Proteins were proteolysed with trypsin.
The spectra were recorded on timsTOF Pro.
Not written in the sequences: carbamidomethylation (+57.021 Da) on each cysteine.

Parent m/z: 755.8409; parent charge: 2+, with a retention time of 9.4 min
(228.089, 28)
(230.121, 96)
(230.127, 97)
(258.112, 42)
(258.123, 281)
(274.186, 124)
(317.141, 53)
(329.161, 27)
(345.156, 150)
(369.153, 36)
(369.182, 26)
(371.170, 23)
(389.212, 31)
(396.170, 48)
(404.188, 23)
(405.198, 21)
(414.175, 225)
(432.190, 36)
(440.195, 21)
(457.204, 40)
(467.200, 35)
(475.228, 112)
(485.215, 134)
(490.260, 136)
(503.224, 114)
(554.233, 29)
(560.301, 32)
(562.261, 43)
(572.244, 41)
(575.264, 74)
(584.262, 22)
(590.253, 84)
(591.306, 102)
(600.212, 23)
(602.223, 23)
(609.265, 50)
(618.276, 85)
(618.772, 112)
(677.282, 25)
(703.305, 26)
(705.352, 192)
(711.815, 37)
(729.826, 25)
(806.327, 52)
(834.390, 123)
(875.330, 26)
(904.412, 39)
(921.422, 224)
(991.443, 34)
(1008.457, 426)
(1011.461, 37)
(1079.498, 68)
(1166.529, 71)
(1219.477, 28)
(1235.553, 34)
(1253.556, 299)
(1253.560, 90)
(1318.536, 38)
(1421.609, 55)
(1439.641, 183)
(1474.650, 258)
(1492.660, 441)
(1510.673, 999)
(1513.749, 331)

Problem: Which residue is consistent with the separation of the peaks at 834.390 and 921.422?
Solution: The residue matching the gap of 87.032 is serine (S), residue mass 87.032.

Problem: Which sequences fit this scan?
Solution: AWSSASSENTTDVR - near certain, 99%

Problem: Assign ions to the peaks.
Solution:
m/z 274.19: y2 +VR
m/z 389.21: y3 +D
m/z 490.26: y4 +T
m/z 591.31: y5 +T
m/z 705.35: y6 +N
m/z 834.39: y7 +E
m/z 921.42: y8 +S
m/z 1008.46: y9 +S
m/z 1079.50: y10 +A
m/z 1166.53: y11 +S
m/z 1253.56: y12 +S
m/z 1439.64: y13 +W
m/z 258.12: b2 +AW
m/z 345.16: b3 +S
m/z 432.19: b4 +S
m/z 503.22: b5 +A
m/z 590.25: b6 +S
m/z 677.28: b7 +S
m/z 806.33: b8 +E
m/z 904.41: y8-NH3
m/z 991.44: y9-NH3
m/z 575.26: y11-NH3++
m/z 1235.55: y12-H2O
m/z 618.28: y12-H2O++
m/z 618.77: y12-NH3++
m/z 1421.61: y13-H2O
m/z 711.82: y13-NH3++
m/z 414.18: b4-H2O
m/z 485.22: b5-H2O
m/z 572.24: b6-H2O
m/z 1219.48: b12-H2O
m/z 1318.54: b13-H2O
m/z 230.13: a2
m/z 475.23: a5
m/z 562.26: a6
m/z 1510.67: p